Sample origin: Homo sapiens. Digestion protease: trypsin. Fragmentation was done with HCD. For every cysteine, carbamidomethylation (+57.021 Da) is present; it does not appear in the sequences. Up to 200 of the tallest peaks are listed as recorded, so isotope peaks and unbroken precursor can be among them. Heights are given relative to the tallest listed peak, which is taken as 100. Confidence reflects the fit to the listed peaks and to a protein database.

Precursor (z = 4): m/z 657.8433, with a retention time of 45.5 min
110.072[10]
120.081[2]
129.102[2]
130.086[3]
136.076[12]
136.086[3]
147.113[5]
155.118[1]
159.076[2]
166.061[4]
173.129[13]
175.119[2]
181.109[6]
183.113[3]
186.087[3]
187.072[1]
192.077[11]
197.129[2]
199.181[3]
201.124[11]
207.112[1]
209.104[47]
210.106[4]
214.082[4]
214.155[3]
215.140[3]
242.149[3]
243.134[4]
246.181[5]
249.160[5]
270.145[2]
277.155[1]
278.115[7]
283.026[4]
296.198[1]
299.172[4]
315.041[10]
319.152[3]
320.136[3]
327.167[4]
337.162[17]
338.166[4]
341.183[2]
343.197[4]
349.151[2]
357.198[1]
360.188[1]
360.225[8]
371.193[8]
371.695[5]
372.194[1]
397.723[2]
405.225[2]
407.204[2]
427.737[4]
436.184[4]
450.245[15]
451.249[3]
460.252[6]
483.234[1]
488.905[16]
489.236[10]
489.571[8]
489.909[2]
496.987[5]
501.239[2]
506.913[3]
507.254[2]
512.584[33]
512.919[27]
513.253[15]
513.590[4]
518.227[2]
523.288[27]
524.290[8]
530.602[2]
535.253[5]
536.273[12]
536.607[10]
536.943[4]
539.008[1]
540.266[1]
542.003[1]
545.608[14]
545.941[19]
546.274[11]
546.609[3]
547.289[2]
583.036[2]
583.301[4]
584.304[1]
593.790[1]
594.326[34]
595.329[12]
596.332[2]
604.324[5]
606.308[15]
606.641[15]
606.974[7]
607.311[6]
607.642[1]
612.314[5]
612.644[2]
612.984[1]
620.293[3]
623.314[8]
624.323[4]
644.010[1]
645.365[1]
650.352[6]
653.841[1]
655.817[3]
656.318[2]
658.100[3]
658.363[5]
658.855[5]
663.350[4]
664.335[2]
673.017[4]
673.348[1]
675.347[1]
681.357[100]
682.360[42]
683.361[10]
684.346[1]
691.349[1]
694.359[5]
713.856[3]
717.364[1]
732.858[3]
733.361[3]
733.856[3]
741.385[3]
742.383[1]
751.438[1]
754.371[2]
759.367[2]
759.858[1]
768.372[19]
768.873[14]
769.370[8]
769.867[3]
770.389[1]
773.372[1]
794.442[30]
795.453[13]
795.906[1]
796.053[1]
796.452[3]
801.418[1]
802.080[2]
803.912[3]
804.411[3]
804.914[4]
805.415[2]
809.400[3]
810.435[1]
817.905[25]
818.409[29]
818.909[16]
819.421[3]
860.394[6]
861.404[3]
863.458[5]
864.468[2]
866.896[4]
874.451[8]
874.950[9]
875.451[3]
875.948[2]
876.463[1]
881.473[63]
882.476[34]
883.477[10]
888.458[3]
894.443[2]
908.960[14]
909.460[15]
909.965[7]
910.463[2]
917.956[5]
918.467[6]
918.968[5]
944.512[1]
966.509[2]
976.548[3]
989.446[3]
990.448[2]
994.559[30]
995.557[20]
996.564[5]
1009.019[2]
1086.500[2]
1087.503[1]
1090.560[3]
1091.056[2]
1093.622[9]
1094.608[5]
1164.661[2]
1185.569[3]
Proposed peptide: AHQLPGHLTQEHDAVLSLSAYNVK
Match confidence: secure
Chemical formula: C116H182N34O36 | Calculated monoisotopic mass: 2627.3456 Da | Mass error: -0.6 ppm | Source protein: Cerebral cavernous malformations 2 protein (CCM2, Q9BSQ5) | Protein's organism: Homo sapiens | Order not fixed by the main ion series: A1-H2, P5-G6, T9-H12
Fragment matches:
147.113  y1 +K
246.181  y2 +V
360.225  y3 +N
523.288  y4 +Y
594.326  y5 +A
681.357  y6 +S
341.183  y6 2+
794.442  y7 +L
397.723  y7 2+
881.473  y8 +S
994.559  y9 +L
1093.622  y10 +V
1164.661  y11 +A
209.104  b2 +AH
337.162  b3 +Q
450.245  b4 +L
604.324  b6 +PG
741.385  b7 +H
371.193  b7 2+
427.737  b8 2+ +L
675.347  b12 2+
732.858  b13 2+ +D
488.905  b13 3+
768.372  b14 2+ +A
512.584  b14 3+
817.905  b15 2+ +V
545.608  b15 3+
874.451  b16 2+ +L
583.301  b16 3+
917.956  b17 2+ +S
612.314  b17 3+
129.102  y1-H2O
130.086  y1-NH3
343.197  y3-NH3
663.350  y6-H2O
664.335  y6-NH3
863.458  y8-H2O
976.548  y9-H2O
319.152  b3-H2O
320.136  b3-NH3
759.367  b14-H2O 2+
759.858  b14-NH3 2+
809.400  b15-NH3 2+
908.960  b17-H2O 2+
1009.019  b19-H2O 2+
181.109  a2
159.076  int. SA
173.129  int. LS-CO
183.113  int. LS-H2O
187.072  int. DA
197.129  int. LT-H2O
201.124  int. LS
214.155  int. QL-CO
215.140  int. LT
242.149  int. QL
278.115  int. YN
349.151  int. AYN
405.225  int. LPGH
436.184  int. SAYN
110.072  immonium H
136.076  immonium Y
210.106  b2 isotope
338.166  b3 isotope
371.695  b7 2+ isotope
372.194  b7 2+ 2nd isotope
451.249  b4 isotope
489.236  b13 3+ isotope
489.571  b13 3+ 2nd isotope
489.909  b13 3+ 3rd isotope
512.919  b14 3+ isotope
513.253  b14 3+ 2nd isotope
513.590  b14 3+ 3rd isotope
524.290  y4 isotope
545.941  b15 3+ isotope
546.274  b15 3+ 2nd isotope
546.609  b15 3+ 3rd isotope
595.329  y5 isotope
596.332  y5 2nd isotope
612.644  b17 3+ isotope
682.360  y6 isotope
683.361  y6 2nd isotope
733.361  b13 2+ isotope
733.856  b13 2+ 2nd isotope
742.383  b7 isotope
768.873  b14 2+ isotope
769.370  b14 2+ 2nd isotope
769.867  b14 2+ 3rd isotope
818.409  b15 2+ isotope
818.909  b15 2+ 2nd isotope
864.468  y8-H2O isotope
874.950  b16 2+ isotope
875.451  b16 2+ 2nd isotope
875.948  b16 2+ 3rd isotope
882.476  y8 isotope
883.477  y8 2nd isotope
909.460  b17-H2O 2+ isotope
909.965  b17-H2O 2+ 2nd isotope
910.463  b17-H2O 2+ 3rd isotope
995.557  y9 isotope
996.564  y9 2nd isotope